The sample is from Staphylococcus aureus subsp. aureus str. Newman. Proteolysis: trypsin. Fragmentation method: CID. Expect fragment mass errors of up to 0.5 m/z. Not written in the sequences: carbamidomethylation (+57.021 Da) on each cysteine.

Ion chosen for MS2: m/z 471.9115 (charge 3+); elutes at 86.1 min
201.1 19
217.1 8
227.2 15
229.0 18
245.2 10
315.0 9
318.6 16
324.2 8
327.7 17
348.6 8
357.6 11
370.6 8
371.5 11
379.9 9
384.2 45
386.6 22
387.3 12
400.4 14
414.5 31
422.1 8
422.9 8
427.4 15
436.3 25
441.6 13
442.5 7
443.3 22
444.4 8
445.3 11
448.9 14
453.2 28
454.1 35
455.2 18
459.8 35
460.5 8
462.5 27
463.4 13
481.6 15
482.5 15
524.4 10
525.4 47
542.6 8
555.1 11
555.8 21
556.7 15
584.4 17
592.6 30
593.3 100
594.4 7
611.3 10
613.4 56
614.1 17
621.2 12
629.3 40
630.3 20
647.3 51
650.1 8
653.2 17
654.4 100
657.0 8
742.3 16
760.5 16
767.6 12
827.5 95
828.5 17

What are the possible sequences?
DLTTSEIEEQIK[Label:13C(6)15N(2)] (prob. 0.99)

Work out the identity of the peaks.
[(593.3, "y10++"), (654.4, "y5+"), (647.3, "b6+"), (525.4, "y4+"), (384.2, "y6++"), (201.1, "a2+"), (229.0, "b2+"), (760.5, "b7+"), (448.9, "y7++"), (767.6, "y6+"), (445.3, "b8++"), (324.2, "b6++"), (650.1, "y11++")]

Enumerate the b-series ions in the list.
b2, b6, b7 and b8.

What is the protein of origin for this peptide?
Large ribosomal subunit protein uL29 (rpmC, P66172), residues 8 to 19.

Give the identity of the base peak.
m/z 593.3 represents y10++, namely the last 10 residues (TTSEIEEQIK), charge 2+.

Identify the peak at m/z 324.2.
At m/z 324.2: b6++, corresponding to the first 6 residues (DLTTSE), charge 2+.